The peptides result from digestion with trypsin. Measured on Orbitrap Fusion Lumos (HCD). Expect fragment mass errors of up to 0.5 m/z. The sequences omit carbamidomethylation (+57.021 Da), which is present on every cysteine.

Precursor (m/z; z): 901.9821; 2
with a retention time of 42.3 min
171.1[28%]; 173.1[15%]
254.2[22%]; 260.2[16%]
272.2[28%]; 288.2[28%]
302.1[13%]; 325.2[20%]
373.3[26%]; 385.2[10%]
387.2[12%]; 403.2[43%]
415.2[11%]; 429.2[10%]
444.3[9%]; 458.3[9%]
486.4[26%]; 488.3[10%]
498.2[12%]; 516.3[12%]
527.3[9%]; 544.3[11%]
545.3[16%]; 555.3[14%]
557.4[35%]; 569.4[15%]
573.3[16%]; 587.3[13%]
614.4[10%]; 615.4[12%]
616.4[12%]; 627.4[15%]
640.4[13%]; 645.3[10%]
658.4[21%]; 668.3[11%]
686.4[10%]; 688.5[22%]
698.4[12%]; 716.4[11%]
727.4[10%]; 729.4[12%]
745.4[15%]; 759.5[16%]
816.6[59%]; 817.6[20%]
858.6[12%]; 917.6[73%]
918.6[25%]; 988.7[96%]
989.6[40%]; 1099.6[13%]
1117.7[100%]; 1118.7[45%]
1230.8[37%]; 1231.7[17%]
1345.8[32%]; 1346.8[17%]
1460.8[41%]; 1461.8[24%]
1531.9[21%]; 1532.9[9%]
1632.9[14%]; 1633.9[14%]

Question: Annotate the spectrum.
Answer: y11 at 1117.7; y10 at 988.7; y9 at 917.6; y8 at 816.6; y11 iso1 at 1118.7; y14 at 1460.8; y10 iso1 at 989.6; y12 at 1230.8; y5 at 557.4; y13 at 1345.8; b2 at 171.1; b3 at 272.2; y4 at 486.4; y3 at 373.3; y9 iso1 at 918.6; y14 iso1 at 1461.8; y6 at 688.5; b3-H2O at 254.2; y15 at 1531.9; a7 at 658.4; y8 iso1 at 817.6; b4-H2O at 325.2; y12 iso1 at 1231.7; y13 iso1 at 1346.8; a6 at 545.3; y2 at 260.2; b6 at 573.3; y7 at 759.5; b6-H2O at 555.3; y16 at 1632.9; y16 iso1 at 1633.9; y11-H2O at 1099.6; b7-H2O at 668.3; b7 at 686.4; y15 iso1 at 1532.9; b5 at 458.3

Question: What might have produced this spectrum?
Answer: AVTADDLEATGAMALLLK, 99%

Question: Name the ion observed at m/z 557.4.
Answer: The ion y5 gives the peak at m/z 557.4; it corresponds to the last 5 residues (ALLLK), charge 1+.

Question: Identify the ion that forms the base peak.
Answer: Ion: y11. m/z: 1117.7. Corresponds to the last 11 residues (EATGAMALLLK), charge 1+.